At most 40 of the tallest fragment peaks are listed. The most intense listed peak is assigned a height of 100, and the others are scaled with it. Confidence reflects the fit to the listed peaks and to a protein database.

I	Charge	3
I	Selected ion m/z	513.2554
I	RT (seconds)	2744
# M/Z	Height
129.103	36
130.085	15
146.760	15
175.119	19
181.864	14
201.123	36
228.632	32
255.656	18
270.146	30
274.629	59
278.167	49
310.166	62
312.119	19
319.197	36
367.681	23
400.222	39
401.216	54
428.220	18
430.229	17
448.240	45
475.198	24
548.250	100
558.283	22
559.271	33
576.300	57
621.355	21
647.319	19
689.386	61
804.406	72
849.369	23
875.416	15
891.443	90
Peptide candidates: {"TK[Carbamidomethyl]NM[Oxidation]VSDIQEATK": "55%", "[Carbamidomethyl]-TKNM[Oxidation]VSDIQEATK": "20%", "none of these": "25%"}
The site of the modification is ambiguous.
Precursor neutral mass: 1536.744 Da
What each peak is (first sequence):
  129.103 y1-H2O
  130.085 y1-NH3
  270.146 b2-NH3
  274.629 b4²⁺
  319.197 y3
  367.681 b6²⁺
  401.216 b3
  430.229 y4-H2O
  448.240 y4
  548.250 b4
  558.283 y5-H2O
  559.271 y5-NH3
  576.300 y5
  647.319 b5
  689.386 y6
  804.406 y7
  891.443 y8

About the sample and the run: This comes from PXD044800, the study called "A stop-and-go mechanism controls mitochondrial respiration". Sample from Saccharomyces cerevisiae. Conditions of this sample: material: mitochondria. Proteolytic enzyme: trypsin. The mass spectrometer used for acquisition was Orbitrap Exploris 480.